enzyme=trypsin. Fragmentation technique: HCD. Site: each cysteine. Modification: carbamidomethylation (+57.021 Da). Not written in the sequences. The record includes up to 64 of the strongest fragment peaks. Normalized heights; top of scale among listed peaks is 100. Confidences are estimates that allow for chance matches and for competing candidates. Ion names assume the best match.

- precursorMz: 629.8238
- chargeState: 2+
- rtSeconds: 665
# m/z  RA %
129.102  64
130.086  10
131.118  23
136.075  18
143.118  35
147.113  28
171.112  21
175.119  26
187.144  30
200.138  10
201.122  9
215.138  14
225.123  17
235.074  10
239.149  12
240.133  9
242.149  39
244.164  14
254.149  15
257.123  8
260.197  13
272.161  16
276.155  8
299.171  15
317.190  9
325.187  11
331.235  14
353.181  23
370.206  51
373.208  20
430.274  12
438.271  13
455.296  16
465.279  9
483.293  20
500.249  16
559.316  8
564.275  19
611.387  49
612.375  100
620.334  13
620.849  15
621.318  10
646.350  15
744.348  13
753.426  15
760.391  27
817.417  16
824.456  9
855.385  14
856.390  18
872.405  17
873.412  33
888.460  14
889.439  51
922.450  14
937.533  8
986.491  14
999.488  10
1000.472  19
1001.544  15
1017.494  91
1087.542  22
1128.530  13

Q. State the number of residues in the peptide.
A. The peptide is 11 residues long.

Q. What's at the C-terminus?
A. The residue is arginine (R).

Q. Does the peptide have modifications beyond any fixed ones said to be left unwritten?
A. No modification to report.

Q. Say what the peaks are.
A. y1 = 175.12 | y3 = 317.19 | y4 = 430.27 | y5 = 559.32 | y6 = 646.35 | y7 = 760.39 | y8 = 889.44 | y9 = 1017.49 | b2 = 242.15 | b3 = 370.21 | y8-NH3 = 872.41 | y9-H2O = 999.49 | y9-NH3 = 1000.47 | y9-H2O++ = 500.25 | y10-NH3 = 1128.53 | y10-H2O++ = 564.28 | b2-NH3 = 225.12 | b3-NH3 = 353.18 | p-NH3++ = 621.32

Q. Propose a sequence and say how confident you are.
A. LQQENSELAAR
Chance of being right: 0.99

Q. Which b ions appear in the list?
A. b2 and b3.